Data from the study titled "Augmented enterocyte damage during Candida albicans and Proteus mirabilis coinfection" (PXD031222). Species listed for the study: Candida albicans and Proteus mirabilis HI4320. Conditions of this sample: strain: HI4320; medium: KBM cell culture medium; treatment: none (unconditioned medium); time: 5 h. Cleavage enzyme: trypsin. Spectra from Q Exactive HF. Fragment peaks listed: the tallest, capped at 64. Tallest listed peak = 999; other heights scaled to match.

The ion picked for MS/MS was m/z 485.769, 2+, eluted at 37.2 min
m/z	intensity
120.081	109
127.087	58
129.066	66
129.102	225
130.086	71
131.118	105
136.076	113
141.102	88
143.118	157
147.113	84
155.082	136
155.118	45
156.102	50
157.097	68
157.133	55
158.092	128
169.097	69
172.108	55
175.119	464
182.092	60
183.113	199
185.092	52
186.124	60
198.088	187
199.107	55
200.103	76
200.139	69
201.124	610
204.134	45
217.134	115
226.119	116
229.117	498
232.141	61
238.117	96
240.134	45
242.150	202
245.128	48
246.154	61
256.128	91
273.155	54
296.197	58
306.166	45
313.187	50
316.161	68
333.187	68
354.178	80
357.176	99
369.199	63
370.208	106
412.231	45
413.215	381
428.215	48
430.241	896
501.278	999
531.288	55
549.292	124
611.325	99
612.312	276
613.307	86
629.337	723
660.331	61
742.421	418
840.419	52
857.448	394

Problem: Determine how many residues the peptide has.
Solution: 9 residues in total.

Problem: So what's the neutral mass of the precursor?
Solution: 969.523 Da, where the mass equals 2 times (m/z − 1.00728).

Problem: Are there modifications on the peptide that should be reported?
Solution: No, there is none to report.

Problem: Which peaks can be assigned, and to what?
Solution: y1 +R at 175.119, y2 +A at 246.154, y3 +S at 333.187, y4 +P at 430.241, y5 +A at 501.278, y6 +Q at 629.337, y7 +I at 742.421, y8 +D at 857.448, b2 +ID at 229.117, y1-17 at 158.092, y3-17 at 316.161, y4-18 at 412.231, y4-17 at 413.215, y6-18 at 611.325, y6-17 at 612.312, y6-18^2 at 306.166, y8-17 at 840.419, a2 at 201.124, int. AP-28 at 141.102, int. PS-28 at 157.097, int. AP at 169.097, int. QA-28 at 172.108, int. PS at 185.092, int. QA at 200.103, int. APS-18 at 238.117, int. IQ at 242.150, int. APS at 256.128, int. IQA at 313.187, int. DIQ at 357.176, int. DIQA at 428.215

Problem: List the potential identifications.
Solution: IDIQAPSAR (0.99)

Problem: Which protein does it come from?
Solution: Elongation factor P-like protein (PMI0835, B4ETA2, Proteus mirabilis), residues 25 to 33.

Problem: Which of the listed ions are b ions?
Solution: b2.

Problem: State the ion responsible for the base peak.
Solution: The ion at m/z 501.278 is y5, corresponding to the last 5 residues (APSAR), charge 1+.

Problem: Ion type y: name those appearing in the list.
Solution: y1, y2, y3, y4, y5, y6, y7 and y8.